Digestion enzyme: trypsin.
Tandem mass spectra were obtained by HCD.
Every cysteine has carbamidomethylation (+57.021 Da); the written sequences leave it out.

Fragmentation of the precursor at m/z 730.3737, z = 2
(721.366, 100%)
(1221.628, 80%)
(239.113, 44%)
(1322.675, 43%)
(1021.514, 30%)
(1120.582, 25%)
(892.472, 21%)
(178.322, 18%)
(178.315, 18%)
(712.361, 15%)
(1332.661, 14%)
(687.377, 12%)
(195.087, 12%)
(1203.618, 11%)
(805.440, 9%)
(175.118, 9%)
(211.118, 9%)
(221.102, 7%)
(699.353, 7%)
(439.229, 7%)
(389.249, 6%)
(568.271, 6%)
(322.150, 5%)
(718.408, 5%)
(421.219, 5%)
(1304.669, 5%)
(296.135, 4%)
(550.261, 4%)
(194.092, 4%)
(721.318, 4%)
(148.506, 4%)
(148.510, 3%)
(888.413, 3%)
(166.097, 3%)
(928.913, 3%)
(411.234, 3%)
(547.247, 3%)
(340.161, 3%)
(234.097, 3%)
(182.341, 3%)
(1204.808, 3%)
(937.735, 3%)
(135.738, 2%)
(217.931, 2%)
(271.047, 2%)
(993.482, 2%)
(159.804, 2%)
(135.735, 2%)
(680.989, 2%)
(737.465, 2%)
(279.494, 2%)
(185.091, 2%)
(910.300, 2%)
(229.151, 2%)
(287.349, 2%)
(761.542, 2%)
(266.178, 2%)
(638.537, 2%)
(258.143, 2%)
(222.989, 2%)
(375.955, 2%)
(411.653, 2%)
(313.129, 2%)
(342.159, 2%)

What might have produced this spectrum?
HTTVESSSLETIR
Certainty: near certain, 99%

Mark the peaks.
721.366 = p-H2O(2+), 1221.628 = y11, 239.113 = b2, 1322.675 = y12, 1021.514 = y9, 1120.582 = y10, 892.472 = y8, 1203.618 = y11-H2O, 805.440 = y7, 175.118 = y1, 211.118 = a2, 221.102 = b2-H2O, 439.229 = b4, 389.249 = y3, 568.271 = b5, 322.150 = b3-H2O, 718.408 = y6, 421.219 = b4-H2O, 1304.669 = y12-H2O, 550.261 = b5-H2O, 411.234 = a4, 340.161 = b3